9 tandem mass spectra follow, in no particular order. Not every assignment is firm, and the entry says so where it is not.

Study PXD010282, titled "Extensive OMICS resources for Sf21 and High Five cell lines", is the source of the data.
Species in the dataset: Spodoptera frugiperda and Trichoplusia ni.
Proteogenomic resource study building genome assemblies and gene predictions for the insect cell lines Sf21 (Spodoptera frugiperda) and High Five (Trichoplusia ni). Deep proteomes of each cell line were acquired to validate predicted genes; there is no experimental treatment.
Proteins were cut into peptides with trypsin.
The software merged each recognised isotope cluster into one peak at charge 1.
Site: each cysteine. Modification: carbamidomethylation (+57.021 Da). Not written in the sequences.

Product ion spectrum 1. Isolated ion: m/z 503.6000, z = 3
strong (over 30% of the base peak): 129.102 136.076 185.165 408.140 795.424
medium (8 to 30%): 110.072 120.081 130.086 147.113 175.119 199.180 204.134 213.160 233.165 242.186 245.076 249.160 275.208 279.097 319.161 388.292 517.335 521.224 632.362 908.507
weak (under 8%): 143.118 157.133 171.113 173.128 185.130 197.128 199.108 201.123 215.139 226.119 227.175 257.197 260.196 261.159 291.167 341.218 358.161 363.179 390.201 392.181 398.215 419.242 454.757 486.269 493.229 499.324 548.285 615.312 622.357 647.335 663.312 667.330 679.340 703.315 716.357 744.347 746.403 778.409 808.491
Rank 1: APQHPQDIFALGSK - low
Peak assignments:
- 147.113: y1
- 291.167: y3
- 622.357: y6
- 129.102: y1-H2O
- 130.086: y1-NH3
- 110.072: Imm-H
- 120.081: Imm-F

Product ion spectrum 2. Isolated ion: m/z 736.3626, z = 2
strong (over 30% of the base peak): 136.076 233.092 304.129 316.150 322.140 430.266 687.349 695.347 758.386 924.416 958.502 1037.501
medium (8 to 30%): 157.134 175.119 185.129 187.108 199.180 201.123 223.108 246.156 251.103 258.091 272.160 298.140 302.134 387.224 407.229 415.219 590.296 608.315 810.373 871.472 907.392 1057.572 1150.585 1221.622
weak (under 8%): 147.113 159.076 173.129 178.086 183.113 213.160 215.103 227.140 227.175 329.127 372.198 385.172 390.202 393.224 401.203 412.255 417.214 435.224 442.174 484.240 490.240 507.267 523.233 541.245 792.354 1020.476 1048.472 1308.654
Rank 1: YSALLNDSTNFAR - very high
Calculated mass: 1470.7103 Da
Bonds covered: 12 of 12
Peak assignments:
- 175.119: y1
- 246.156: y2
- 393.224: y3
- 507.267: y4
- 608.315: y5
- 695.347: y6
- 810.373: y7
- 924.416: y8
- 1037.501: y9
- 1150.585: y10
- 1221.622: y11
- 1308.654: y12
- 251.103: b2
- 322.140: b3
- 435.224: b4
- 490.240: y4-NH3
- 907.392: y8-NH3
- 1020.476: y9-NH3
- 233.092: b2-H2O
- 304.129: b3-H2O
- 417.214: b4-H2O
- 223.108: a2
- 407.229: a4
- 157.134: internal-AL-CO
- 159.076: internal-SA
- 185.129: internal-AL
- 199.180: internal-LL-CO
- 227.175: internal-LL
- 272.160: internal-SAL
- 412.255: internal-ALLN
- 136.076: Imm-Y

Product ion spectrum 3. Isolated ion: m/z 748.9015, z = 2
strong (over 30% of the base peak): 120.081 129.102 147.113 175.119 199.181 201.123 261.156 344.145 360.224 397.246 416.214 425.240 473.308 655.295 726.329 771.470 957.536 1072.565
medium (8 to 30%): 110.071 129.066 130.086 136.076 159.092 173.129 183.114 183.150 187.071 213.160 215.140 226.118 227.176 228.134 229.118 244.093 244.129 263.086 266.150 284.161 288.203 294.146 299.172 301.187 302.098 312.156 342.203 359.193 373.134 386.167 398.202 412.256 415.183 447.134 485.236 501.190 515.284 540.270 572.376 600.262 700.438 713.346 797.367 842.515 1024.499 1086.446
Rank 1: [Gln->pyro-Glu]-QSIIDDAAQVIVNK - very high
Calculated mass: 1495.7882 Da
Bonds covered: 11 of 13
Peak assignments:
- 147.113: y1
- 261.156: y2
- 360.224: y3
- 473.308: y4
- 572.376: y5
- 700.438: y6
- 771.470: y7
- 842.515: y8
- 957.536: y9
- 1072.565: y10
- 312.156: b3
- 425.240: b4
- 540.270: b5
- 655.295: b6
- 726.329: b7
- 797.367: b8
- 1024.499: b10
- 129.102: y1-H2O
- 130.086: y1-NH3
- 244.129: y2-NH3
- 294.146: b3-H2O
- 284.161: a3
- 397.246: a4
- 173.129: internal-SI-CO
- 183.114: internal-SI-H2O
- 187.071: internal-DA
- 199.181: internal-II-CO
- 201.123: internal-SI
- 213.160: internal-VI
- 227.176: internal-II
- 228.134: internal-QV
- 229.118: internal-ID
- 299.172: internal-AQV
- 302.098: internal-DDA
- 342.203: internal-IID
- 344.145: internal-IDD
- 373.134: internal-DDAA
- 386.167: internal-DAAQ
- 412.256: internal-AQVI
- 415.183: internal-IDDA

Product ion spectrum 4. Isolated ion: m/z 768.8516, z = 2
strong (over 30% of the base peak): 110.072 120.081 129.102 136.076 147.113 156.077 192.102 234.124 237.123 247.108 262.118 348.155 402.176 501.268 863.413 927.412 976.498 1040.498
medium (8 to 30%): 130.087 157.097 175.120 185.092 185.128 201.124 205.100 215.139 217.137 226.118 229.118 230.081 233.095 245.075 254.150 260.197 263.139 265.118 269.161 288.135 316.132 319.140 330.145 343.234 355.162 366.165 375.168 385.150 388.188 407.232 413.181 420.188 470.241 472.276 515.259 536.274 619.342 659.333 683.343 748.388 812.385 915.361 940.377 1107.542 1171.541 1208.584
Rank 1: YTTMLDEFEM[Oxidation]LK - very high
Calculated mass: 1535.6888 Da
Bonds covered: 10 of 11
Peak assignments:
- 147.113: y1
- 260.197: y2
- 407.232: y3
- 536.274: y4
- 683.343: y5
- 812.385: y6
- 927.412: y7
- 1040.498: y8
- 1171.541: y9
- 265.118: b2
- 366.165: b3
- 129.102: y1-H2O
- 130.087: y1-NH3
- 343.234: y3-CH4SO
- 472.276: y4-CH4SO
- 619.342: y5-CH4SO
- 748.388: y6-CH4SO
- 863.413: y7-CH4SO
- 976.498: y8-CH4SO
- 1107.542: y9-CH4SO
- 1208.584: y10-CH4SO
- 247.108: b2-H2O
- 348.155: b3-H2O
- 237.123: a2
- 120.081: Imm-F
- 136.076: Imm-Y

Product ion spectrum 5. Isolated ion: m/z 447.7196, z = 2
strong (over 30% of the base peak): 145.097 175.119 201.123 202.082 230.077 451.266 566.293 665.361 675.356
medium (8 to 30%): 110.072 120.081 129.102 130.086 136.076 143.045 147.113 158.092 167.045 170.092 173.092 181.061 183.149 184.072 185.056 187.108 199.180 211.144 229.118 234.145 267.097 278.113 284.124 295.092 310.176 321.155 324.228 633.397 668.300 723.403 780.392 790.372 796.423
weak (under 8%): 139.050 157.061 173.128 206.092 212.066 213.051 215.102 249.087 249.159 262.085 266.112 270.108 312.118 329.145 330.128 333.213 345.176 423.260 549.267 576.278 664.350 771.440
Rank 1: NDVDLYR - very high
Calculated mass: 893.4243 Da
Bonds covered: 5 of 6
Peak assignments:
- 175.119: y1
- 451.266: y3
- 566.293: y4
- 665.361: y5
- 780.392: y6
- 230.077: b2
- 329.145: b3
- 158.092: y1-NH3
- 321.155: y2-NH3
- 549.267: y4-NH3
- 212.066: b2-H2O
- 213.051: b2-NH3
- 312.118: b3-NH3
- 202.082: a2
- 187.108: internal-DV-CO
- 201.123: internal-DL-CO
- 215.102: internal-DV
- 229.118: internal-DL
- 330.128: internal-DVD
- 136.076: Imm-Y

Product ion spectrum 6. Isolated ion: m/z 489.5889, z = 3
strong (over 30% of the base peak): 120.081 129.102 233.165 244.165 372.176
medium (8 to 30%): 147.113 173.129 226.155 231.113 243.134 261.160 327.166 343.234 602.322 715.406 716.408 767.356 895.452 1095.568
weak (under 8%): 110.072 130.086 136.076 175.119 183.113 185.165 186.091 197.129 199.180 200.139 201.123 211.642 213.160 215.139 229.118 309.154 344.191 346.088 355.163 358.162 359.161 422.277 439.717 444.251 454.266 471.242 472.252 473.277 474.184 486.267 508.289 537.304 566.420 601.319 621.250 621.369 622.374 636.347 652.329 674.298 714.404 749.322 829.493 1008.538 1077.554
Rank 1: [Gln->pyro-Glu]-QFISIKDDDFKK - very high
Calculated mass: 1465.7453 Da
Bonds covered: 8 of 11
Source protein: Cyclic GMP-AMP synthase-like receptor (LOC118261912, A0A2H1W736)
Peak assignments:
- 147.113: y1
- 422.277: y3
- 211.642: y3^2
- 537.304: y4
- 652.329: y5
- 767.356: y6
- 895.452: y7
- 1008.538: y8
- 1095.568: y9
- 129.102: y1-H2O
- 130.086: y1-NH3
- 439.717: y7-NH3^2
- 1077.554: y9-H2O
- 355.163: b3-NH3
- 231.113: a2
- 346.088: internal-DDD
- 474.184: internal-KDDD
- 120.081: Imm-F

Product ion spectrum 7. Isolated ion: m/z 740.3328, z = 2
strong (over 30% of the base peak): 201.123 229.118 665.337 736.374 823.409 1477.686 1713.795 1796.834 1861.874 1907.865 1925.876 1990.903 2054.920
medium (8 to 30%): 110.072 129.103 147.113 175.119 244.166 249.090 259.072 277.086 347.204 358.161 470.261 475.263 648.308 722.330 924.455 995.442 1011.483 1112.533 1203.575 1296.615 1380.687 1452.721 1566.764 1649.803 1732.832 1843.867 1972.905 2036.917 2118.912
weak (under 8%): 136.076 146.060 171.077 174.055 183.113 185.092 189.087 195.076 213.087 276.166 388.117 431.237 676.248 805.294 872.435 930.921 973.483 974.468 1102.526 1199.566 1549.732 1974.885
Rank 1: M[Oxidation]ETETSESVPEPK - high
Calculated mass: 1478.6447 Da
Bonds covered: 7 of 12
Peak assignments:
- 147.113: y1
- 244.166: y2
- 470.261: y4
- 872.435: y8
- 973.483: y9
- 1102.526: y10
- 1203.575: y11
- 277.086: b2
- 129.103: y1-H2O
- 213.087: b2-CH4SO
- 259.072: b2-H2O
- 249.090: a2

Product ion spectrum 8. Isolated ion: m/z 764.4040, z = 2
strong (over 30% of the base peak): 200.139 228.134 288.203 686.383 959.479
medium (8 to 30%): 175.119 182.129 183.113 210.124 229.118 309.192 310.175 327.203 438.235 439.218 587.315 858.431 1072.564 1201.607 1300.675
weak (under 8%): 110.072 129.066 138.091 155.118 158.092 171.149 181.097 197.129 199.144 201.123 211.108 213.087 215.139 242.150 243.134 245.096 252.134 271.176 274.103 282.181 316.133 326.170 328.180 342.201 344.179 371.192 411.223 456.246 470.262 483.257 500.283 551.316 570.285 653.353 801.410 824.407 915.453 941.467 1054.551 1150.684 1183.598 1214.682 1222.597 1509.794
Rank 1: QVVELTGDVSPDIR - very high
Calculated mass: 1526.7940 Da
Bonds covered: 11 of 13
Peak assignments:
- 175.119: y1
- 288.203: y2
- 500.283: y4
- 587.315: y5
- 686.383: y6
- 801.410: y7
- 858.431: y8
- 959.479: y9
- 1072.564: y10
- 1201.607: y11
- 1300.675: y12
- 228.134: b2
- 327.203: b3
- 456.246: b4
- 158.092: y1-NH3
- 271.176: y2-NH3
- 483.257: y4-NH3
- 570.285: y5-NH3
- 941.467: y9-H2O
- 1054.551: y10-H2O
- 1183.598: y11-H2O
- 210.124: b2-H2O
- 211.108: b2-NH3
- 309.192: b3-H2O
- 310.175: b3-NH3
- 438.235: b4-H2O
- 439.218: b4-NH3
- 551.316: b5-H2O
- 653.353: b6-NH3
- 1222.597: b12-H2O
- 200.139: a2
- 171.149: internal-VV-CO
- 197.129: internal-LT-H2O
- 199.144: internal-VV
- 201.123: internal-VE-CO
- 213.087: internal-PD
- 215.139: internal-LT
- 229.118: internal-VE
- 243.134: internal-EL
- 274.103: internal-TGD
- 326.170: internal-PDI
- 342.201: internal-VEL
- 344.179: internal-ELT

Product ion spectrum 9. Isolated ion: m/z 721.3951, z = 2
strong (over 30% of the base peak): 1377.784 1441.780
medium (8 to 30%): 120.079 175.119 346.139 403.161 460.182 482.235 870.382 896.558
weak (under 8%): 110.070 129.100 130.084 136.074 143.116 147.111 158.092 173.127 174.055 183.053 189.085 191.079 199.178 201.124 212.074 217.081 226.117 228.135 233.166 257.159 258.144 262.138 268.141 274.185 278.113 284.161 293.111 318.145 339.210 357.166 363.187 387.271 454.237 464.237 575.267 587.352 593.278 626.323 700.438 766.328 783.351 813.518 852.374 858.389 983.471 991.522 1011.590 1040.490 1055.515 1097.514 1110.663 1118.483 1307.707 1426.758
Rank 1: [Gln->pyro-Glu]-QRVDM[Oxidation]LLAELVR - high
Calculated mass: 1440.7759 Da
Bonds covered: 8 of 11
Source protein: Mediator of RNA polymerase II transcription subunit 6 (LOC118275547, A0A2H1WZB3)
Peak assignments:
- 175.119: y1
- 274.185: y2
- 387.271: y3
- 587.352: y5
- 700.438: y6
- 813.518: y7
- 268.141: b2
- 482.235: b4
- 1055.515: b9
- 158.092: y1-NH3
- 257.159: y2-NH3
- 896.558: y8-CH4SO
- 991.522: b9-CH4SO
- 339.210: a3
- 454.237: a4
- 1441.780: precursor